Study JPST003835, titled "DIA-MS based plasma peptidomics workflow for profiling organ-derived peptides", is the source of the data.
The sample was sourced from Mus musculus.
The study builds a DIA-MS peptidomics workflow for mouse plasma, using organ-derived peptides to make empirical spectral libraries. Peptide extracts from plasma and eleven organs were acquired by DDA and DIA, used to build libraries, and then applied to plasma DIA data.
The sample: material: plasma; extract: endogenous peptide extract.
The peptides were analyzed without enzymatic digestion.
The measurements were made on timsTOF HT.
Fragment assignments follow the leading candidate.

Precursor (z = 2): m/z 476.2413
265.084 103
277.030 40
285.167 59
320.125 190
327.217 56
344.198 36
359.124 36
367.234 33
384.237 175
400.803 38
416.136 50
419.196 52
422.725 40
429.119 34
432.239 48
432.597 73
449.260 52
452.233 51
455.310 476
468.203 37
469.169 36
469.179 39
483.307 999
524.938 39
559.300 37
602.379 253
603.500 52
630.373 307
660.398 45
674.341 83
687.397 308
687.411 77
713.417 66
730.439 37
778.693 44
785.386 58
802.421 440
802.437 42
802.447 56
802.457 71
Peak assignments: y2 +DM 265.084; y4 +FG 469.179; b3 +RGI 327.217; b4 +G 384.237; b5 +V 483.307; b6 +F 630.373; b7 +G 687.397; b7 2+ 344.198; b8 +D 802.421; b8-NH3 785.386; a5 455.310; a6 602.379; int. FGD 320.125; int. VFGD 419.196
Sequence: RGIGVFGDM
Confidence: very high, 99%
Next best: nothing close
Mods: none | Matched intensity: 73% | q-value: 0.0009 | Protein's organism: Mus musculus